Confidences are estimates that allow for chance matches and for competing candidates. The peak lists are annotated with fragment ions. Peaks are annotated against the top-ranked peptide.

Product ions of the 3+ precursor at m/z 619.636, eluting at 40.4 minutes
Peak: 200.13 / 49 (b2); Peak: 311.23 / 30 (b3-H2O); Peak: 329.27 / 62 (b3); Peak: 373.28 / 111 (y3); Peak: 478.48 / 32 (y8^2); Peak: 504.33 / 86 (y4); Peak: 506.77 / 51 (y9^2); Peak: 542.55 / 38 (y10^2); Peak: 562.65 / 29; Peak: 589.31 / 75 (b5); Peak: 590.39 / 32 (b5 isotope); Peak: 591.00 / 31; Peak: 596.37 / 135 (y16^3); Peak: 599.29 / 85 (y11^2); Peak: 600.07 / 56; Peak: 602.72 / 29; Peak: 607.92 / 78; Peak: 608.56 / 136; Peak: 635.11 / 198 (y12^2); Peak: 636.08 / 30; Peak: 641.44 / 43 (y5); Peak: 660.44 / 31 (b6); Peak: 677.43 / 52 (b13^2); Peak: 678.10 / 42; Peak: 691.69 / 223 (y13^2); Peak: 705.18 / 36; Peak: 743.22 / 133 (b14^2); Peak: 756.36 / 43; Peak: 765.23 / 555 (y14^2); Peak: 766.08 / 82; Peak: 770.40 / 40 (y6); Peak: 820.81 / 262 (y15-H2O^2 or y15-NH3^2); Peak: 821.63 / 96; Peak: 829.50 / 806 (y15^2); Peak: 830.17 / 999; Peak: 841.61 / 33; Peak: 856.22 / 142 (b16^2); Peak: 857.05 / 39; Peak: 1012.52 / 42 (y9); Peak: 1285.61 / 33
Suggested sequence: AKEFIANAGNAEHMPEK
Confidence: high
Elemental formula: C80H125N23O26S
Monoisotopic mass: 1855.8887 Da
Share of listed intensity explained: 65%
Cleavages seen: 14 of 16
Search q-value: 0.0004
Protein: Biopolymer transport protein ExbD/TolR (BatF92_33550, A0A139JTP0)

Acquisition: The sample was taken from Bacteroides thetaiotaomicron. Sample details: strain: 3731. enzyme=trypsin. Instrument: LTQ Orbitrap Classic, CID. MS2 resolution: low (0.5 m/z tolerance).